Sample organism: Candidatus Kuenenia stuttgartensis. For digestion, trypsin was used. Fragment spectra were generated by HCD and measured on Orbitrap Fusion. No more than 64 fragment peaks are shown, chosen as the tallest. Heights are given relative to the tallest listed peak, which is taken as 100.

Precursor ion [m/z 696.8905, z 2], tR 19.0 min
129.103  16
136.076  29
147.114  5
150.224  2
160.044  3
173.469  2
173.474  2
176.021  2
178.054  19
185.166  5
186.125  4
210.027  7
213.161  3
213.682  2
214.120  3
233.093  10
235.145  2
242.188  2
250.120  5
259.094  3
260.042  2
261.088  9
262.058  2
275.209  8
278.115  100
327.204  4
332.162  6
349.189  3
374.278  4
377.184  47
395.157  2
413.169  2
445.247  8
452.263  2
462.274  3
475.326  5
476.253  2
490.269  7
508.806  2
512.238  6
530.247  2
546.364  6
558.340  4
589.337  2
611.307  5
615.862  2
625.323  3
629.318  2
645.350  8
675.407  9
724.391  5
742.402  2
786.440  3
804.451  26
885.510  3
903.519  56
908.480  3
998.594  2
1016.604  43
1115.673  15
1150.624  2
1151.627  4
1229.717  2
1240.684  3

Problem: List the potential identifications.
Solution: YNVIVEEATVKK 99%

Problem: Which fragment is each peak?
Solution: y1 147.114 | y2 275.209 | y3 374.278 | y4 475.326 | y5 546.364 | y6 675.407 | y7 804.451 | y8 903.519 | y8^2+ 452.263 | y9 1016.604 | y9^2+ 508.806 | y10 1115.673 | y10^2+ 558.340 | y11 1229.717 | b2 278.115 | b3 377.184 | b4 490.269 | b5 589.337 | y1-H2O 129.103 | y7-H2O 786.440 | y8-H2O 885.510 | y9-H2O 998.594 | b2-NH3 261.088 | a2 250.120 | a3 349.189 | a4 462.274 | internal VI-CO 185.166 | internal NV-CO 186.125 | internal VI 213.161 | internal NV 214.120 | internal EE 259.094 | internal NVI 327.204 | imm(Y) 136.076

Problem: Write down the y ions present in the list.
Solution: y1, y2, y3, y4, y5, y6, y7, y8, y9, y10 and y11.

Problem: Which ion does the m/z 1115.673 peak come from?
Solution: The ion y10 accounts for m/z 1115.673: the last 10 residues (VIVEEATVKK), charge 1+.

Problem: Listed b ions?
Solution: b2, b3, b4 and b5.